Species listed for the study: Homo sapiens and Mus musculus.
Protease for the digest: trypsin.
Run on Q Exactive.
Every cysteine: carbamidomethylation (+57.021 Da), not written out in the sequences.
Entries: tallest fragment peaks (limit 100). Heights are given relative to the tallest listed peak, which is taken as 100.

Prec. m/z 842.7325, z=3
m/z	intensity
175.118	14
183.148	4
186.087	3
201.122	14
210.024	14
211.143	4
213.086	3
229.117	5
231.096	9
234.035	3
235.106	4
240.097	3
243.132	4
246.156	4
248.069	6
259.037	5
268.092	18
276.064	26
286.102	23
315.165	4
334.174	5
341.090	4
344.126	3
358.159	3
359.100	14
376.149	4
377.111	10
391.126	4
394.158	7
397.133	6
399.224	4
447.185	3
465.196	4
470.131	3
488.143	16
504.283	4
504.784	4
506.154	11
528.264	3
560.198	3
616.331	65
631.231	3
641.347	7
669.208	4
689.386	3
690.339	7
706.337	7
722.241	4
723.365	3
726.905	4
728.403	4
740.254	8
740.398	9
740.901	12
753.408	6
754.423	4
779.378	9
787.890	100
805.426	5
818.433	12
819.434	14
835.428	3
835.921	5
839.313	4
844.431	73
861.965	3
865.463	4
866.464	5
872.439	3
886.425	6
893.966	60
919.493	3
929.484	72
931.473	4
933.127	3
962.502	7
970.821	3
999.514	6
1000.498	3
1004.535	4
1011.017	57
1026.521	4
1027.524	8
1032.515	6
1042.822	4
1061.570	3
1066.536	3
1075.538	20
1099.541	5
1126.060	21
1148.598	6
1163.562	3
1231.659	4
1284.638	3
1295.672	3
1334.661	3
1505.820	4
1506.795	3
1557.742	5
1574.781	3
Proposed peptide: DCTEYAVLPMDGATLAEVMRQR
Conf.: 99%
Formula: C105H172N30O36S3; Intensity explained: 69%; Bonds covered: 11 of 21; Protein match: Clustered mitochondria protein homolog (Cluh, Q5SW19); Observed mass: 2525.176 Da; Stretches of unproven order: D1-C2, P9-D11, G12-A16, V18-Q21
Identified fragments:
| m/z | ion |
|---|---|
| 787.89 | y(14)++ |
| 844.43 | y(15)++ |
| 929.48 | y(17)++ |
| 616.33 | y(11)++ |
| 893.97 | y(16)++ |
| 1011.02 | y(18)++ |
| 276.06 | b(2) |
| 1126.06 | y(20)++ |
| 1075.54 | y(19)++ |
| 488.14 | b(4)-H2O |
| 201.12 | internal EV-CO |
| 359.10 | b(3)-H2O |
| 175.12 | y(1) |
| 818.43 | y(6) |
| 506.15 | b(4) |
| 377.11 | b(3) |
| 779.38 | y(14)-NH3++ |
| 231.10 | internal TE |
| 740.25 | b(6) |
| 394.16 | internal TEY |
| 248.07 | a(2) |
| 334.17 | internal YAV |
| 835.92 | y(15)-NH3++ |
| 1557.74 | y(14)-NH3 |
| 229.12 | internal EV |
| 235.11 | internal YA |
| 183.15 | internal LP-CO |
| 1231.66 | y(11) |
| 376.15 | internal TEY-H2O |
| 391.13 | internal CTE |
| 211.14 | internal LP |
| 465.20 | internal TEYA |
| 722.24 | b(6)-H2O |
| 213.09 | internal TE-H2O |
| 1066.54 | y(19)-H2O++ |
| 344.13 | internal PMD |
| 872.44 | y(7)-NH3 |
| 835.43 | y(15)-H2O++ |
| 689.39 | y(5) |
| 1574.78 | y(14) |